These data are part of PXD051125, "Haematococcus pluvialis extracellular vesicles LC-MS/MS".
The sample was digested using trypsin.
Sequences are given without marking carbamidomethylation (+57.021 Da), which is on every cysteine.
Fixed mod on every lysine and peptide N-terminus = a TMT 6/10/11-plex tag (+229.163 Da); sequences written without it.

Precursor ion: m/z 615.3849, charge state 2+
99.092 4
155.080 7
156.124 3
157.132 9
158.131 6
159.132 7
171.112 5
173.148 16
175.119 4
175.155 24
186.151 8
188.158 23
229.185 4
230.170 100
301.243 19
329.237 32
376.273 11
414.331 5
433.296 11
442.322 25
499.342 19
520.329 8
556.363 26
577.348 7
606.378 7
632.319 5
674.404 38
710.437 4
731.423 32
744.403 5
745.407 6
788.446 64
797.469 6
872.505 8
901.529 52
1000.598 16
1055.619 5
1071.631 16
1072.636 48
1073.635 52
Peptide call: VLGGPGSGK (confidence 99%)
PTMs: only the fixed ones; Elemental formula: C49[13C]8H98N12[15N]2O15; Error: +0.6 ppm; Intensity explained: 64%; Measured neutral mass: 1228.755 Da; Termini: one end was not made by the enzyme; Residues whose order the peaks leave open: none
Fragment assignments:
m/z 376.27: y1
m/z 433.30: y2
m/z 520.33: y3
m/z 577.35: y4
m/z 674.40: y5
m/z 731.42: y6
m/z 788.45: y7
m/z 901.53: y8
m/z 329.24: b1
m/z 442.32: b2
m/z 499.34: b3
m/z 556.36: b4
m/z 710.44: b6
m/z 797.47: b7
m/z 301.24: a1
m/z 414.33: a2
m/z 606.38: precursor-H2O++
m/z 155.08: GP internal
m/z 171.11: LG internal
m/z 230.17: cleaved tag